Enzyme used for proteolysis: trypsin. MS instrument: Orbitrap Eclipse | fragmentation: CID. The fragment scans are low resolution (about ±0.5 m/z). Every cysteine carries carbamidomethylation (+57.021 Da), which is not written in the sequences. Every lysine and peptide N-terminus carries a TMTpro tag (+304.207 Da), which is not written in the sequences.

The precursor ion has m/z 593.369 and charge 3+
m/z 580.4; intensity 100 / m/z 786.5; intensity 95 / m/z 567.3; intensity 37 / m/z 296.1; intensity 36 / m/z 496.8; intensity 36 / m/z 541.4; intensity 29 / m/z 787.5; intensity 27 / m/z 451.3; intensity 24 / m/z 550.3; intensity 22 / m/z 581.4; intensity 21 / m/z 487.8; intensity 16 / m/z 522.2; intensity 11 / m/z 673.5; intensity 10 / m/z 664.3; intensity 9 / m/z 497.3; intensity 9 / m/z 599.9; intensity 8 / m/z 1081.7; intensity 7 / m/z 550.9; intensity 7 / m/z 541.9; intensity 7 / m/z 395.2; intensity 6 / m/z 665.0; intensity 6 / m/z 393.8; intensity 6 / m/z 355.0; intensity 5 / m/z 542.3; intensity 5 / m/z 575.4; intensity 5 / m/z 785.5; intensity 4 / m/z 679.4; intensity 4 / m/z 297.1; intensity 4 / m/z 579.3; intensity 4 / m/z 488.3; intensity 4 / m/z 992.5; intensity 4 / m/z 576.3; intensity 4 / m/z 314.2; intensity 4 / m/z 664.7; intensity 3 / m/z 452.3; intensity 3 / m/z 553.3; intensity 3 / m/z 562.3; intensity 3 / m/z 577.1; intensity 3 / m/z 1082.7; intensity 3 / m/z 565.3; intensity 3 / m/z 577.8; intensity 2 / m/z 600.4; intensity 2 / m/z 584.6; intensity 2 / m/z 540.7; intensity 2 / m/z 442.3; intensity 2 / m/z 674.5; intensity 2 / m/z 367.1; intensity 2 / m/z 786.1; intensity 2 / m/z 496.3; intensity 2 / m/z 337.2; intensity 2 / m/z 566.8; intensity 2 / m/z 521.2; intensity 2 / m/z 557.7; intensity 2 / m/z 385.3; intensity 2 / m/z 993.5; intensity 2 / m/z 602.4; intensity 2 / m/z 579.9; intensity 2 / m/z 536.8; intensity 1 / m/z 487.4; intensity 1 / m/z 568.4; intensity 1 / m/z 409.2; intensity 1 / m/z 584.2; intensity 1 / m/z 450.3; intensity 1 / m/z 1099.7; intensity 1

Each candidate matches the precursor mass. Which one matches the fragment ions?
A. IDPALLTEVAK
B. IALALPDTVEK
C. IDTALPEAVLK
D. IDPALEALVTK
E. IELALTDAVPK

B

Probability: 0.99
Explained peaks: y1 451.3, y2 580.4, y3 679.4, y6 992.5, y6^2 496.8, y7^2 553.3, b4 673.5, b5 786.5, b5^2 393.8, b6^2 442.3, b8^2 550.3, b9^2 599.9, b10^2 664.3, y2-H2O 562.3, y6-H2O^2 487.8, b8-H2O 1081.7, b8-H2O^2 541.4, y1 iso1 452.3, y2 iso1 581.4, b4 iso1 674.5, b5 iso1 787.5, y6 iso1 993.5, b8-H2O iso1 1082.7